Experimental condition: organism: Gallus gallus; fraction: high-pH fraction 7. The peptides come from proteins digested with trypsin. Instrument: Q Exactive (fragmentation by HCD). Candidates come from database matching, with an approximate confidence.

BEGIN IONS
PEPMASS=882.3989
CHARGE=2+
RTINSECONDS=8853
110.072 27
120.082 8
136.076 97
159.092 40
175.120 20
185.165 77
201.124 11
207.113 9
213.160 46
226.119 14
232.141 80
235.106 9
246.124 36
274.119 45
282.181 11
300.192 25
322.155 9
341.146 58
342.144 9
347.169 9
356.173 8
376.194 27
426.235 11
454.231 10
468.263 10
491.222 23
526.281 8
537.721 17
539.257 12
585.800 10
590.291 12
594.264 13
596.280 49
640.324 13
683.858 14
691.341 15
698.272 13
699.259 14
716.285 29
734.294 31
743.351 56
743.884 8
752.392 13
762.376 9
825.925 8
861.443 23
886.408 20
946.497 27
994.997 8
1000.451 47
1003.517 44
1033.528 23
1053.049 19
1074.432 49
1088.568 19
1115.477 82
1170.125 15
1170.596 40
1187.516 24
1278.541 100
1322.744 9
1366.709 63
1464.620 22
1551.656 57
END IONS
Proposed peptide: LVSWYDNE(me)FGYSNR
How sure: probable, 90%
PTMs: methylation on E8
Chemical formula: C81H110N20O25
Monoisotopic mass: 1762.7951 Da
Share of listed intensity explained: 50%
Bonds covered: 11 of 13
Marked peaks:
175.120: y1 +R
376.194: y3 +SN
539.257: y4 +Y
596.280: y5 +G
743.351: y6 +F
886.408: y7 +E(me)
1000.451: y8 +N
1115.477: y9 +D
1278.541: y10 +Y
1464.620: y11 +W
1551.656: y12 +S
213.160: b2 +LV
300.192: b3 +S
282.181: b3-H2O
468.263: b4-H2O
185.165: a2
246.124: internal SW-CO
274.119: internal SW
120.082: Imm-F
136.076: Imm-Y
159.092: Imm-W